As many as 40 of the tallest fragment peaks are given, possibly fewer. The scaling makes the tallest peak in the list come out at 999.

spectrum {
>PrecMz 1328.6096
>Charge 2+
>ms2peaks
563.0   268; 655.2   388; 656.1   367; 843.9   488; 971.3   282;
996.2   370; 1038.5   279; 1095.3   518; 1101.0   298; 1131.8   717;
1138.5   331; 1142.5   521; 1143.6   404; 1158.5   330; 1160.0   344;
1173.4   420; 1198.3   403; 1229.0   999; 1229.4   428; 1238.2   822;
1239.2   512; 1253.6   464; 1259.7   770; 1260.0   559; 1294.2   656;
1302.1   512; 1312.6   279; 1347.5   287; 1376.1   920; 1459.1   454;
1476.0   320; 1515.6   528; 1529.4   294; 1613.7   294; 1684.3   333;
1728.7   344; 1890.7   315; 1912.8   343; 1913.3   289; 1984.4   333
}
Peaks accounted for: 1142.5 (b(11)), 1143.6 (b(11) M+1), 1229.4 (b(12)), 1613.7 (y(13)), 1728.7 (y(14)), 1912.8 (b(18))
Top candidate: TPEVTCVVVDVSQDDPEVQFTWY
Confidence in the match: 65%
Observed mass: 2655.205 Da

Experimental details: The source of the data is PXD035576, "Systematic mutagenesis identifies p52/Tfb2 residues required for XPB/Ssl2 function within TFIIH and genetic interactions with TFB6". The biological material was derived from Saccharomyces cerevisiae. Sample conditions: material: Rad3-protein A immunoprecipitate (TFIIH) from whole-cell extract; medium: CSM minus leucine; extract: IgG pull-down, TEV elution, trypsin digest. Enzyme: trypsin. Measured on Orbitrap Eclipse. Expect fragment mass errors of up to 0.5 m/z.